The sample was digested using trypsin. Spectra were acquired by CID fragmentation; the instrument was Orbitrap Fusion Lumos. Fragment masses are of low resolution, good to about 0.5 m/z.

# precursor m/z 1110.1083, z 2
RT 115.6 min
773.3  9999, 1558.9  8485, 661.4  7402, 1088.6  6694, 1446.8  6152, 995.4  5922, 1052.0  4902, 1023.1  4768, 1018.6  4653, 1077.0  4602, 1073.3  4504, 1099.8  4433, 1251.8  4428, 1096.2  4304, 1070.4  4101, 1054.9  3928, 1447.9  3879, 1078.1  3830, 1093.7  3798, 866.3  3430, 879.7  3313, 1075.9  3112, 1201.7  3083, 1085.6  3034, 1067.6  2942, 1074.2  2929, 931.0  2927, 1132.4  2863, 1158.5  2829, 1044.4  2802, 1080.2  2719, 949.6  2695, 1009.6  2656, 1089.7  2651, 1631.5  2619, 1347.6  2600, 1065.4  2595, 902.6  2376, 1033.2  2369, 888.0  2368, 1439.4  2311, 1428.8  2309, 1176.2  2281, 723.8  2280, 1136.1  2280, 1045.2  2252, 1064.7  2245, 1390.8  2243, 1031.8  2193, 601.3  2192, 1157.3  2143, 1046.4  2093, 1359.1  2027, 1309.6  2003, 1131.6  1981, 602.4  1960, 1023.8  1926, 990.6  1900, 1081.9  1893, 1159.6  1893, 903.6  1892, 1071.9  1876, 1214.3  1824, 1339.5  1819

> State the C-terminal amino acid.
R (arginine).

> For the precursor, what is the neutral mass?
Subtract 1.00728 from the m/z and multiply the result by 2: 2218.202 Da.

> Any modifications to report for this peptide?
Yes. Modification entry: a TMT 6/10/11-plex tag on the N-terminus and a TMT 6/10/11-plex tag on K9.

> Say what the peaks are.
y5 661.4, y6 +K(tmt) 1018.6, y7 +L 1131.6, y9 +EW 1446.8, y13^2 931.0, b3 +(tmt)-EEL 601.3, b5 +GD 773.3, b6 +E 902.6, b7 +W 1088.6, b8 +L 1201.7, b9 +K(tmt) 1558.9, b12^2 +PEL 949.6, b13^2 +F 1023.1, y9-H2O 1428.8, b7+i 1089.7, y9+i 1447.9

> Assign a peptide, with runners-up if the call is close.
(tmt)-EELGDEWLK(tmt)PELFR (confident, 99%)

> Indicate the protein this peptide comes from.
Deoxyribose-phosphate aldolase (DERA, Q9Y315), residues 274 to 287.

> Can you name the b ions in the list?
b3, b5, b6, b7, b8, b9, b12 and b13.

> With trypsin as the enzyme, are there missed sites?
No.